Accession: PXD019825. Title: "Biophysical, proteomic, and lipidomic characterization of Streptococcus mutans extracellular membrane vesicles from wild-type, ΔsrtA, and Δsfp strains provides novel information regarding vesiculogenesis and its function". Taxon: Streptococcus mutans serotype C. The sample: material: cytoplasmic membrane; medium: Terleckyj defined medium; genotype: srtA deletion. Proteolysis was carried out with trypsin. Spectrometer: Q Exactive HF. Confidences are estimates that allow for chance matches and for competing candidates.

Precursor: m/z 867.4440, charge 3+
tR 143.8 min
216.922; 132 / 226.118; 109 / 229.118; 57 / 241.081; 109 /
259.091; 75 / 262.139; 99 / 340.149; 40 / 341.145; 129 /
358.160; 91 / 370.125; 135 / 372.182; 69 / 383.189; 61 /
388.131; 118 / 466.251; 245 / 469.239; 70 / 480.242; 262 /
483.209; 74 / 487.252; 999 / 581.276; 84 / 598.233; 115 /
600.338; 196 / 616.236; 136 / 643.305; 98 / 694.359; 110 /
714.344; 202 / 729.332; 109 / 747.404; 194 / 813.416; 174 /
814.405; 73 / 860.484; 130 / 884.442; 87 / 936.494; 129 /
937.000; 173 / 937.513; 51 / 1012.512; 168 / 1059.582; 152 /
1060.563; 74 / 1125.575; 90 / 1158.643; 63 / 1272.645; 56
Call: EEEIDLPPLGDYAVAQLFLPQDK
Estimated probability: 99%
Also possible: -
Modifications: none | Elemental formula: C119H182N26O39 | Calculated monoisotopic mass: 2599.3058 Da | Error: +1.7 ppm | Intensity explained: 72% | Bond coverage: 11 of 22 | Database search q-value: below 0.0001 | Neutral mass: 2599.310 Da | Residues whose order the peaks leave open: I4-D5, P7-A13, A15-Q16, P20-Q21, D22-K23
Ion assignments:
216.922; 132 "unknown" / 226.118; 109 "internal-PQ" / 229.118; 57 "internal-ID" / 241.081; 109 "b2-H2O" /
259.091; 75 "b2" / 262.139; 99 "y2" / 340.149; 40 "internal-EID-H2O" / 341.145; 129 "internal-PQD" /
358.160; 91 "internal-EID" / 370.125; 135 "b3-H2O" / 372.182; 69 "y3-H2O" / 383.189; 61 "internal-PLGD" /
388.131; 118 "b3" / 466.251; 245 "unknown" / 469.239; 70 "y4-H2O" / 480.242; 262 "internal-PPLGD" /
483.209; 74 "b4-H2O" / 487.252; 999 "y4" / 581.276; 84 "unknown" / 598.233; 115 "b5-H2O" /
600.338; 196 "y5" / 616.236; 136 "b5" / 643.305; 98 "internal-PPLGDY" / 694.359; 110 "unknown" /
714.344; 202 "unknown" / 729.332; 109 "b6" / 747.404; 194 "y6" / 813.416; 174 "unknown" /
814.405; 73 "unknown" / 860.484; 130 "y7" / 884.442; 87 "unknown" / 936.494; 129 "y17²⁺" /
937.000; 173 "y17²⁺ 13C" / 937.513; 51 "unknown" / 1012.512; 168 "unknown" / 1059.582; 152 "y9" /
1060.563; 74 "unknown" / 1125.575; 90 "unknown" / 1158.643; 63 "y10" / 1272.645; 56 "unknown"